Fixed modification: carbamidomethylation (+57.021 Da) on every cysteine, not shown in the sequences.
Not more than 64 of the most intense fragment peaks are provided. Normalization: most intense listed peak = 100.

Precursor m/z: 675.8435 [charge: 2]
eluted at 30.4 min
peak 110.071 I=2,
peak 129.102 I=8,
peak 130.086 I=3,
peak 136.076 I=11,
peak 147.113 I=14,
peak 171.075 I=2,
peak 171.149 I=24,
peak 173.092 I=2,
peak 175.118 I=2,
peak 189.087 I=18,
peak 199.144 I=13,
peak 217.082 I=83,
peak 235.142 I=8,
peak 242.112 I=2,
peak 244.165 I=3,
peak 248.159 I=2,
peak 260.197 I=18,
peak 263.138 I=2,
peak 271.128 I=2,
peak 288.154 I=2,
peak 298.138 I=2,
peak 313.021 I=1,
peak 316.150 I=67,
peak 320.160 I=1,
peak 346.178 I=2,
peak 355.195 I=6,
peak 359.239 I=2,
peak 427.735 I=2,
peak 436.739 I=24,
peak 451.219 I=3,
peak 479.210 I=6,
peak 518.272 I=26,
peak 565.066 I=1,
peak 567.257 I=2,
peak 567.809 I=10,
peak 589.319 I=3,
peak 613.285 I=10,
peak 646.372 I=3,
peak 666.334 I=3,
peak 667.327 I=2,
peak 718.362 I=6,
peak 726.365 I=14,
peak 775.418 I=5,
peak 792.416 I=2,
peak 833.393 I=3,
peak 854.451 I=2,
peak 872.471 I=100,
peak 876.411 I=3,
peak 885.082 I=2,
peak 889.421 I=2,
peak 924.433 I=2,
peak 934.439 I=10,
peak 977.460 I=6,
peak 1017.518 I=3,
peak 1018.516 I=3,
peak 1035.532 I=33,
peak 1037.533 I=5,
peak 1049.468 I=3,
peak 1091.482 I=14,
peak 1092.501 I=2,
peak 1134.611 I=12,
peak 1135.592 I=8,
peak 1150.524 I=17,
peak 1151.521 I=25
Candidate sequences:
#1 SEVYPEKEELK [0.99]
Modifications: none; Formula: C60H95N13O22; Share of listed intensity explained: 72%; Protein: Solute carrier family 2, facilitated glucose transporter member 5 (SLC2A5, P22732); Protein's organism: Homo sapiens; Observed mass: 1349.672 Da; Residues the ladder does not order: S1-E2, K7-E9
Ion assignments: 147.113 -> y1 | 260.197 -> y2 | 646.372 -> y5 | 775.418 -> y6 | 872.471 -> y7 | 436.739 -> y7++ | 1035.532 -> y8 | 1134.611 -> y9 | 567.809 -> y9++ | 217.082 -> b2 | 316.150 -> b3 | 479.210 -> b4 | 1091.482 -> b9 | 129.102 -> y1-H2O | 130.086 -> y1-NH3 | 427.735 -> y7-H2O++ | 1017.518 -> y8-H2O | 1018.516 -> y8-NH3 | 298.138 -> b3-H2O | 189.087 -> a2 | 288.154 -> a3 | 451.219 -> a4 | 667.327 -> precursor-NH3++ | 235.142 -> int VY-CO | 263.138 -> int VY | 355.195 -> int PEK | 613.285 -> int PEKEE | 726.365 -> int PEKEEL | 136.076 -> imm. Y

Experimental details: Sampled organism(s): Homo sapiens. Fragmentation mode: HCD.